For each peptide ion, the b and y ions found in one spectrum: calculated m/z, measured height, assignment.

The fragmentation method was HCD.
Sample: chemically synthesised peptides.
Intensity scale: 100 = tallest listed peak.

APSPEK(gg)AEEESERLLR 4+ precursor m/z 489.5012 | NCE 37
169.10 <18> <b_2>
175.12 <25> <y_1>
256.13 <7> <b_3>
279.20 <8> <y_4²⁺>
288.20 <4> <y_2>
343.72 <1> <y_5²⁺>
362.68 <2> <b_6²⁺>
387.24 <20> <y_6²⁺>
401.29 <5> <y_3>
451.76 <27> <y_7²⁺>
482.22 <3> <b_5>
516.28 <54> <y_8²⁺>
557.39 <2> <y_4>
567.29 <33> <y_13³⁺>
580.80 <65> <y_9²⁺>
594.30 <1> <b_15³⁺>
596.30 <5> <y_14³⁺>
616.32 <100> <y_10²⁺>
724.36 <2> <b_6>
737.39 <26> <y_11²⁺>
801.91 <20> <y_12²⁺>
850.43 <17> <y_13²⁺>
893.95 <7> <y_14²⁺>

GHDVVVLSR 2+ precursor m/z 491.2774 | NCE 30
175.12 <14> <y_1>
195.09 <81> <b_2>
262.15 <5> <y_2>
310.11 <42> <b_3>
375.24 <8> <y_3>
409.18 <19> <b_4>
462.77 <20> <y_8²⁺>
474.30 <12> <y_4>
508.25 <8> <b_5>
573.37 <40> <y_5>
607.32 <5> <b_6>
672.44 <36> <y_6>
720.40 <5> <b_7>
787.47 <100> <y_7>

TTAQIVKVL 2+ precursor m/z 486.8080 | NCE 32
132.10 <32> <y_1>
203.10 <95> <b_2>
231.17 <37> <y_2>
274.14 <5> <b_3>
350.24 <4> <y_6²⁺>
359.27 <100> <y_3>
402.20 <42> <b_4>
458.33 <63> <y_4>
515.28 <26> <b_5>
571.42 <41> <y_5>
614.35 <21> <b_6>
699.48 <26> <y_6>
770.51 <57> <y_7>
841.51 <13> <b_8>
871.56 <8> <y_8>

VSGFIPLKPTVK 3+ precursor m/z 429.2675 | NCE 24
147.11 <2> <y_1>
187.11 <9> <b_2>
391.76 <18> <y_7²⁺>
444.28 <4> <y_4>
448.30 <6> <y_8²⁺>
521.84 <2> <y_9²⁺>
550.35 <35> <y_10²⁺>
572.38 <2> <y_5>
593.86 <100> <y_11²⁺>
685.46 <2> <y_6>
782.51 <42> <y_7>
895.60 <2> <y_8>